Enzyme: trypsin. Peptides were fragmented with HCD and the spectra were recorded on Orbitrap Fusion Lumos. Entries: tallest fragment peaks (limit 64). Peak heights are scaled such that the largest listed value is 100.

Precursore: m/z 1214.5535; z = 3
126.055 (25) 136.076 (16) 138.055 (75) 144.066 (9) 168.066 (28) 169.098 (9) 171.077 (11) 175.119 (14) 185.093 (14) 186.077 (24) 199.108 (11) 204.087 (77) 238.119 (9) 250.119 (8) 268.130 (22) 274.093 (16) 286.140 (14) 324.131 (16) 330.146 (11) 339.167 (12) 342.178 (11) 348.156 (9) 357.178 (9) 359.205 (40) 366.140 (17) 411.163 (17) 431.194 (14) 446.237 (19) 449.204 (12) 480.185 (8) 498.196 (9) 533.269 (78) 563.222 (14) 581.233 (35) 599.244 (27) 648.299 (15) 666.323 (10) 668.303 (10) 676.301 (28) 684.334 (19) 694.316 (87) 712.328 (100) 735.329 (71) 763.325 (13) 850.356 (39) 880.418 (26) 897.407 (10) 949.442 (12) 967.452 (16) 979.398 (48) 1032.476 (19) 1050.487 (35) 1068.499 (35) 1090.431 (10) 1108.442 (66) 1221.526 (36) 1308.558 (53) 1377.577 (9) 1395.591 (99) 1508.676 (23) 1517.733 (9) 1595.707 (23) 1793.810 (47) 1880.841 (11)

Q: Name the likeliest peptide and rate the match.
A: GEHSSTLPASTPSYTSGTSPTSLSSLEEDSDSSPSR (0.99)

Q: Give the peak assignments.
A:
175.119 y1
359.205 y3
446.237 y4
533.269 y5
648.299 y6
735.329 y7
850.356 y8
979.398 y9
1108.442 y10
1221.526 y11
1308.558 y12
1395.591 y13
1508.676 y14
1595.707 y15
1793.810 y17
897.407 y17++
1880.841 y18
324.131 b3
411.163 b4
498.196 b5
599.244 b6
712.328 b7
880.418 b9
967.452 b10
1068.499 b11
342.178 y3-NH3
1090.431 y10-H2O
1377.577 y13-H2O
480.185 b5-H2O
581.233 b6-H2O
694.316 b7-H2O
949.442 b10-H2O
1050.487 b11-H2O
684.334 a7
169.098 int. PA
185.093 int. PS
199.108 int. TP
268.130 int. STP-H2O
286.140 int. STP
330.146 int. PSY-H2O
348.156 int. PSY
357.178 int. PAST
449.204 int. TPSY
136.076 immonium Y

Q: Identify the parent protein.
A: Protein bassoon (BSN, Q9UPA5, Homo sapiens), residues 977 to 1012; it is shared, with other genes numbering 2.

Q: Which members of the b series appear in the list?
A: b3, b4, b5, b6, b7, b9, b10 and b11.